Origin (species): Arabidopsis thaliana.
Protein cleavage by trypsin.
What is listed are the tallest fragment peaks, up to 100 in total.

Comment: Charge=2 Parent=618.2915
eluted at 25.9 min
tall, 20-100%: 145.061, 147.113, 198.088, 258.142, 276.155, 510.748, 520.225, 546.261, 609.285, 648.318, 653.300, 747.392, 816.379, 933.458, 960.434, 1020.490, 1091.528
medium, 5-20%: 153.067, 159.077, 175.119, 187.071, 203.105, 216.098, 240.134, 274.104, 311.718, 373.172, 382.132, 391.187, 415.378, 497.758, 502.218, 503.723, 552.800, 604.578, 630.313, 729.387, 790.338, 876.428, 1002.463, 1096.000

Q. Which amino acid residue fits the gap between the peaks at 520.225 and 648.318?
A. For a gap of 128.093, the match is lysine (K), with residue mass 128.095.

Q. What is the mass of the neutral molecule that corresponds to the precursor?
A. In daltons, 1234.568, from (m/z − 1.00728) × 2.

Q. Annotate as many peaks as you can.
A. 933.458 y8, 1020.490 y9, 960.434 b10, 276.155 y2, 258.142 y2-H2O, 747.392 y6, 198.088 b3-H2O, 648.318 y5, 609.285 parent-H2O 2+, 520.225 y4, 147.113 y1, 546.261 y10 2+, 510.748 y9 2+, 145.061 b2, 1091.528 y10, 876.428 y7, 630.313 y5-H2O, 391.187 y3, 274.104 internal-SGE, 502.218 y4-H2O, 1002.463 y9-H2O, 159.077 internal-SA, 373.172 y3-H2O, 729.387 y6-H2O, 216.098 b3, 187.071 internal-GE

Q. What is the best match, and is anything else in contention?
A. GSASGEVKEDEK (99%)

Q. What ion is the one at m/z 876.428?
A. m/z 876.428: y7, the last 7 residues (EVKEDEK), charge 1+.

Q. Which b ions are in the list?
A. b2, b3 and b10.

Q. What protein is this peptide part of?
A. Nodulin homeobox (NDX, F4JI44), residues 675 to 686 (shared; other genes: 3).

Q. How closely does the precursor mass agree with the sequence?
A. Expected m/z 618.2911; deviation +0.6 ppm.